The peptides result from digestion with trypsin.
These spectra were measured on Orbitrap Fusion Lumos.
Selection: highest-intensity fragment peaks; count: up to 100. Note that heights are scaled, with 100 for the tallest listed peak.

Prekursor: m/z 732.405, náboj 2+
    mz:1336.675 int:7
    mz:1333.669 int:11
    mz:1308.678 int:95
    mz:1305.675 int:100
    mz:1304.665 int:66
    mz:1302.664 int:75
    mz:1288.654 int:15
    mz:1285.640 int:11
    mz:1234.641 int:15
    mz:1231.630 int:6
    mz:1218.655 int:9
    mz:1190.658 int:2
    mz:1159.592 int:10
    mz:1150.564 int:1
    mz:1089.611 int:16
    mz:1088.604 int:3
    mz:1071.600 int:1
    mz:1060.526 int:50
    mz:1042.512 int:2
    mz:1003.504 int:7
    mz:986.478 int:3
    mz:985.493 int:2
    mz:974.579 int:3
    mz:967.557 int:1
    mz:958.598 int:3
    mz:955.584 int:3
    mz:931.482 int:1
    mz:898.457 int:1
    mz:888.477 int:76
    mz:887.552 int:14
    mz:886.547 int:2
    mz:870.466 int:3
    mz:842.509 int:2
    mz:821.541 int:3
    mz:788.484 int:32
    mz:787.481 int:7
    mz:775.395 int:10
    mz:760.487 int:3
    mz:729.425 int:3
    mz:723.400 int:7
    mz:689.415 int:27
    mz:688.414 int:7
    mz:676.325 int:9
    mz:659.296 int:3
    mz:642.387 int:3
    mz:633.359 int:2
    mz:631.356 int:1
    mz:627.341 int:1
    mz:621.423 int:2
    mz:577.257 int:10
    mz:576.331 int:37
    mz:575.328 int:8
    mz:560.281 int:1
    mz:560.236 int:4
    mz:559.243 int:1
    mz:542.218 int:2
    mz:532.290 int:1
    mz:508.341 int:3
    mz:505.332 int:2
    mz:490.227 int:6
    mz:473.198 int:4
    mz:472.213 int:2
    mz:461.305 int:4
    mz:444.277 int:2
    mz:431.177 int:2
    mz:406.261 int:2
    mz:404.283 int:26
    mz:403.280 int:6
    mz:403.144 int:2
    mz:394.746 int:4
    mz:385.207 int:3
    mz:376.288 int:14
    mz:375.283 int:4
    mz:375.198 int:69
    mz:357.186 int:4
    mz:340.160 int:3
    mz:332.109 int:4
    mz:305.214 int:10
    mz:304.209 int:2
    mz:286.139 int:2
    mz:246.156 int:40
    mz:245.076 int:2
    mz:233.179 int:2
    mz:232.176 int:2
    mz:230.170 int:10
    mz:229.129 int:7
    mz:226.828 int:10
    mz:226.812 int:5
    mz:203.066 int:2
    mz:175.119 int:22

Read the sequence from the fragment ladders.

Precursor m/z = 732.405, charge = 2+, neutral mass = 1462.795 Da.

y ladder as read from the C-terminus, with water plus a proton (19.018) as the base:
y1 175.119: +156.101 = R
y2 246.156: +71.037 = A
y3 375.198: +129.042 = E
y4 490.227: +115.029 = D
y5 577.257: +87.030 = S
y6 676.325: +99.068 = V
y7 775.395: +99.070 = V
y8 888.477: +113.082 = L/I
y9 1003.504: +115.027 = D
y10 1060.526: +57.022 = G
The whole peptide (MH+) lies 403.28 above the last y ion, matching V with the terminal +304.21

b ladder, starting at 1.007 for a proton, read from the N-terminus:
b1 404.283: +403.276 = V with the terminal +304.21
b2 461.305: +57.022 = G
b3 576.331: +115.026 = D
b4 689.415: +113.084 = L/I
b5 788.484: +99.069 = V
b6 887.552: +99.068 = V
b7 974.579: +87.027 = S
b8 1089.611: +115.032 = D
b9 1218.655: +129.044 = E
Subtracting water and the last b ion from MH+: 227.14 = possibly A + R, or L/I + N, or Q + V

The peptide that matches is (+304.21)-VGDIVVSDEAR, with a calculated mass of 1462.795 Da. Note that the steps do not separate L from I.

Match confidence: 0.99
Fragment ions:
m/z 888.477: y8
m/z 375.198: y3
m/z 1060.526: y10
m/z 246.156: y2
m/z 576.331: b3
m/z 788.484: b5
m/z 689.415: b4
m/z 404.283: b1
m/z 175.119: y1
m/z 1089.611: b8
m/z 887.552: b6
m/z 376.288: a1
m/z 577.257: y5
m/z 775.395: y7
m/z 305.214: intact tag
m/z 1218.655: b9
m/z 676.325: y6
m/z 1003.504: y9
m/z 723.400: p-H2O(2+)
m/z 229.129: y2-NH3
m/z 490.227: y4
m/z 332.109: int. SDE
m/z 357.186: y3-H2O
m/z 560.236: y5-NH3
m/z 473.198: y4-NH3
m/z 461.305: b2
m/z 385.207: int. GDIV
m/z 760.487: a5
m/z 986.478: y9-NH3
m/z 659.296: y6-NH3
m/z 974.579: b7
m/z 870.466: y8-H2O
m/z 472.213: y4-H2O
m/z 403.144: int. SDEA
m/z 286.139: int. GDI
m/z 431.177: int. VSDE
m/z 1190.658: a9
m/z 1042.512: y10-H2O
m/z 985.493: y9-H2O
m/z 245.076: int. DE
m/z 203.066: int. SD
m/z 559.243: y5-H2O
m/z 1071.600: b8-H2O
Probable second peptide in the scan: (+304.21)-TVHSLLGK(+304.21) (2+), giving b2 505.332, y2 508.341, y3 621.423, b3 642.387, b4 729.425, y5 821.541, b5 842.509, b6 955.584, y6 958.598